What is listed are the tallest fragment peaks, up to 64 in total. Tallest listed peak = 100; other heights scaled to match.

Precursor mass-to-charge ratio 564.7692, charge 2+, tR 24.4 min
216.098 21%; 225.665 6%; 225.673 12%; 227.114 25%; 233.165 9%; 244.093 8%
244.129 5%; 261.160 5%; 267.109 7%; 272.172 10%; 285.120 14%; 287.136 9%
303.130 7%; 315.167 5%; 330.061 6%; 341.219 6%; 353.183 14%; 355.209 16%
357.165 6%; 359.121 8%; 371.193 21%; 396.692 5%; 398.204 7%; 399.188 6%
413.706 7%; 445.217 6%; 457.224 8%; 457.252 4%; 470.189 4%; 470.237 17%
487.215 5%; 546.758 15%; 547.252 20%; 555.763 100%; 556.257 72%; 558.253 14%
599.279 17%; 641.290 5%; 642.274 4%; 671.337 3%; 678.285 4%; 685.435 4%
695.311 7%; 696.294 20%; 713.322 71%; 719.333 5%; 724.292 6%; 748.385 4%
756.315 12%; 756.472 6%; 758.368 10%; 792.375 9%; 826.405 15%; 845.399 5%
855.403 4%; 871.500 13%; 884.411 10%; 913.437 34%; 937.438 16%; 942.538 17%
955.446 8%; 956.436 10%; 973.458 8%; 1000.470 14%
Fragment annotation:
ion	m/z
parent-H2O^2+	555.763
parent-NH3^2+	556.257
y6	713.322
y8	913.437
y2	227.114
b2	216.098
y6-NH3	696.294
y5	599.279
y4	470.237
y3	355.209
y7	826.405
b3-H2O	285.120
y9	1000.470
b7-H2O	756.315
b9-NH3	956.436
b8-H2O	884.411
y8^2+	457.224
b9	973.458
int. NED	359.121
int. NE	244.093
b9-H2O	955.446
y7^2+	413.706
b4-H2O	398.204
b3	303.130
y6-H2O	695.311
y6^2+	357.165
b4-NH3	399.188
int. DK	244.129
int. NEDK	487.215
b6-H2O	641.290
int. SIN	315.167
b6-NH3	642.274
Best match: QSSINEDKAH
ID confidence: 0.99
Mods: none | Bond coverage: 9 of 9 | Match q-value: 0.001 | Neutral mass: 1127.524 Da | Residues whose order the peaks leave open: none

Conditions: Digestion: trypsin. Setup: Orbitrap Exploris 480, HCD.